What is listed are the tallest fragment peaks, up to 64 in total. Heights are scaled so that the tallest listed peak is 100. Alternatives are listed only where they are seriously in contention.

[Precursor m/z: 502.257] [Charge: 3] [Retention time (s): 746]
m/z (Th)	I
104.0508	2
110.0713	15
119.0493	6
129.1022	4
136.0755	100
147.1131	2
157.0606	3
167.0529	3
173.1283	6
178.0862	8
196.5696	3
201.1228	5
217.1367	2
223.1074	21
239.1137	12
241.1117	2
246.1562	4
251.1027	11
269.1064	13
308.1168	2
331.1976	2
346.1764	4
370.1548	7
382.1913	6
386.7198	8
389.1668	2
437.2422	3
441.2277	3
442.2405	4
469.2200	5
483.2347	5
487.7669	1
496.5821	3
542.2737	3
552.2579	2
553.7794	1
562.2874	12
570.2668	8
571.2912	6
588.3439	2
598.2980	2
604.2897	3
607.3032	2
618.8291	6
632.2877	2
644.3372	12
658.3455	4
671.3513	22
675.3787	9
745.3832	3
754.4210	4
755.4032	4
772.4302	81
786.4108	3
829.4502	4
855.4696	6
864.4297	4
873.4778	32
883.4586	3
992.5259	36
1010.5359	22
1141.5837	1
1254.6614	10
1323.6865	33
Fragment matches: 104.0508 [Imm-M], 110.0713 [Imm-H], 129.1022 [y1-H2O], 136.0755 [Imm-Y], 147.1131 [y1], 173.1283 [int. SI-CO], 201.1228 [int. SI], 223.1074 [a2], 239.1137 [int. HT], 241.1117 [int. MH-CO], 251.1027 [b2], 269.1064 [int. MH], 331.1976 [y3], 346.1764 [b3-H2O], 370.1548 [int. MHT], 382.1913 [int. IMH], 386.7198 [y7(2+)], 437.2422 [y8(2+)], 442.2405 [int. PSTR], 469.2200 [int. SIMH], 483.2347 [int. IMHT], 496.5821 [p-NH3(3+)], 562.2874 [y10-H2O(2+)], 571.2912 [y10(2+)], 588.3439 [y5], 604.2897 [a5], 618.8291 [y11-H2O(2+)], 632.2877 [b5], 658.3455 [y6-NH3], 671.3513 [y12(2+)], 675.3787 [y6], 754.4210 [y7-H2O], 755.4032 [y7-NH3], 772.4302 [y7], 855.4696 [y8-H2O], 873.4778 [y8], 992.5259 [y9-H2O], 1010.5359 [y9], 1141.5837 [y10], 1254.6614 [y11], 1323.6865 [y12-H2O]
Suggested sequence: YSIMHTPSTRPSK 99%
PTMs: none
Formula: C65H105N19O20S
Calculated monoisotopic mass: 1503.7504 Da
Matched intensity: 86%
Protein: Acetyl-CoA hydrolase (SMACR_09176, A0A8S8ZFY2)
Location: 410-422
Organism: Sordaria macrospora
Stretches of unproven order: T9-R10, P11-S12

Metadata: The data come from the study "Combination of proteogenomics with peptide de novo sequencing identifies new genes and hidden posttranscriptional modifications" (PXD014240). The specimen is from Sordaria macrospora. Sample details: strain: R19027 (wild type); genotype: wild type; genome: PRJNA391581; material: mycelium; time: 7 days; medium: BMM liquid medium; method: trypsin digestion, pH 8. Enzyme: trypsin.